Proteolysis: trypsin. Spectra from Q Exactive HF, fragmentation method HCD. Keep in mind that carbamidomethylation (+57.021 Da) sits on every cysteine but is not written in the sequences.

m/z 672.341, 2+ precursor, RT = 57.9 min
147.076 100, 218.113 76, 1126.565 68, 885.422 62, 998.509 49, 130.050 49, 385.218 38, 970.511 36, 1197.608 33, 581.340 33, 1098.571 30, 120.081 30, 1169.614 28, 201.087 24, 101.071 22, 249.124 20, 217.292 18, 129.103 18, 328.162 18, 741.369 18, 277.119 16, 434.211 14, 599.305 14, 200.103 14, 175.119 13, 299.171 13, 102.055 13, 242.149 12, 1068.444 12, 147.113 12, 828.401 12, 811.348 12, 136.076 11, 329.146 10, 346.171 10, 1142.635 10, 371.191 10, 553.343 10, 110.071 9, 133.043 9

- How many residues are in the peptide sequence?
  The peptide is 12 residues long.

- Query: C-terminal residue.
  Glutamine (Q)

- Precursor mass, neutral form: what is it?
  The neutral mass is 1342.667 Da, from (m/z − 1.00728) × 2.

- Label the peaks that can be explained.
  147.076  y1
218.113  y2
346.171  y3
385.218  b3
581.340  b5
741.369  b6
371.191  b6^2+
828.401  b7
885.422  b8
998.509  b9
1126.565  b10
1197.608  b11
599.305  b11^2+
130.050  y1-NH3
200.103  y2-H2O
201.087  y2-NH3
328.162  y3-H2O
329.146  y3-NH3
434.211  b8-H2O^2+
553.343  a5
970.511  a9
1098.571  a10
1169.614  a11
242.149  internal LQ
299.171  internal GLQ
101.071  Q immonium
102.055  E immonium
133.043  C(cam) immonium

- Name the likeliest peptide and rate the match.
  1. RVEPVCSGLQAQ, very strong, 99%

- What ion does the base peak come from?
  m/z 147.076 is assigned as y1, that is, the last residue (Q), charge 1+.

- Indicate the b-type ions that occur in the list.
  b3, b5, b6, b7, b8, b9, b10 and b11.

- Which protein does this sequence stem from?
  MICOS complex subunit MIC25 (CHCHD6, Q9BRQ6), residues 192 to 203.

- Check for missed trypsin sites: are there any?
  The sequence shows 1: after R1.